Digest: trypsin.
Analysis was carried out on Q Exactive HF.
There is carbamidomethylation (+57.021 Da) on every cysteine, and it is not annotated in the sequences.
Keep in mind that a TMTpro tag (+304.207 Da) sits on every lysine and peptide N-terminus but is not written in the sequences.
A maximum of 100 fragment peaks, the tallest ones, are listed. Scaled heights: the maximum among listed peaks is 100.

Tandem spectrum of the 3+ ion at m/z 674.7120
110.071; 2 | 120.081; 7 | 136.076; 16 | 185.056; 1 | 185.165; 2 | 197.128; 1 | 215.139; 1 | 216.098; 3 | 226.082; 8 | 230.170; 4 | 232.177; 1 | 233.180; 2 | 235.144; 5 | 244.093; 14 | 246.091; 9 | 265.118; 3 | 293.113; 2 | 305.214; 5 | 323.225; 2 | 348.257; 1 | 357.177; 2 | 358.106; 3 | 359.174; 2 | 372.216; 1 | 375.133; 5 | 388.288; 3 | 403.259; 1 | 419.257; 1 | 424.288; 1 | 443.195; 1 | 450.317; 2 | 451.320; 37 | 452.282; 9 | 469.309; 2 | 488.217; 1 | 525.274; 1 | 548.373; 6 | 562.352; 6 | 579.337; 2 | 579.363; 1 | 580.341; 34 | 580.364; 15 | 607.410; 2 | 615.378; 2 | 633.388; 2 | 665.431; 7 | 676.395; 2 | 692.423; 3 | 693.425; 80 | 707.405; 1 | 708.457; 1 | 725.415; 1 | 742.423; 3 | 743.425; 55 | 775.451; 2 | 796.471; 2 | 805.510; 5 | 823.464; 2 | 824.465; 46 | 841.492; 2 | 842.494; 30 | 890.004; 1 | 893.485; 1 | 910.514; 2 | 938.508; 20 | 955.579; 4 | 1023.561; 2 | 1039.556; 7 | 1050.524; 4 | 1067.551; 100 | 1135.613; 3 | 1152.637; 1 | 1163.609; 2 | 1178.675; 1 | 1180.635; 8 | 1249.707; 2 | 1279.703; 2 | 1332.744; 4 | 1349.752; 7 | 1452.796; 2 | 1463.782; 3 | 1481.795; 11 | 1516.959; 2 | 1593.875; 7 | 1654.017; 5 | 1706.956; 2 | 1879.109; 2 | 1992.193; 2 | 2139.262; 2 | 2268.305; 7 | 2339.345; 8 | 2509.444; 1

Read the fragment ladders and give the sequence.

The precursor ion (m/z 674.7120, charge 3+) has a neutral mass of 2021.114 Da.

y series from the C-terminal end, starting value H2O + H+ (19.018):
y1 451.320: +432.302 = K(+304.21)
y2 580.364: +129.044 = E
y3 743.425: +163.061 = Y
y4 842.494: +99.069 = V
y5 955.579: +113.085 = L/I
Subtract the last y ion from the whole peptide (MH+): 1066.54 = residues not identified by this step

b-ion series, N-terminus onward, starting at 1.007 (a proton):
b1 452.282: +451.275 = F with the terminal +304.21
b2 580.341: +128.059 = Q
b3 693.425: +113.084 = L/I
b4 824.465: +131.040 = M
b5 938.508: +114.043 = N
b6 1067.551: +129.043 = E
b7 1180.635: +113.084 = L/I
b8 1279.703: +99.068 = V
Subtract the last b ion from the whole peptide (MH+, less water): 724.41 = residues not identified by this step

Match: FQIMNEIVYEK, calculated mass 2021.115 Da. Telling L from I takes more than these masses.

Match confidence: 99%
Fragment matches: {"451.320": "y1 +K", "580.364": "y2 +E", "743.425": "y3 +Y", "372.216": "y3++", "842.494": "y4 +V", "955.579": "y5 +I", "452.282": "b1 +F", "580.341": "b2 +Q", "693.425": "b3 +I", "824.465": "b4 +M", "938.508": "b5 +N", "1067.551": "b6 +E", "1180.635": "b7 +I", "1279.703": "b8 +V", "562.352": "y2-H2O", "725.415": "y3-H2O", "676.395": "b3-NH3", "1050.524": "b6-NH3", "1163.609": "b7-NH3", "424.288": "a1", "665.431": "a3", "796.471": "a4", "910.514": "a5", "1039.556": "a6", "1152.637": "a7", "216.098": "internal NE-CO", "226.082": "internal NE-H2O", "244.093": "internal NE", "246.091": "internal MN", "265.118": "internal YE-CO", "293.113": "internal YE", "357.177": "internal NEI", "359.174": "internal IMN", "375.133": "internal MNE", "488.217": "internal IMNE", "120.081": "imm(F)", "136.076": "imm(Y)", "305.214": "cleaved tag"}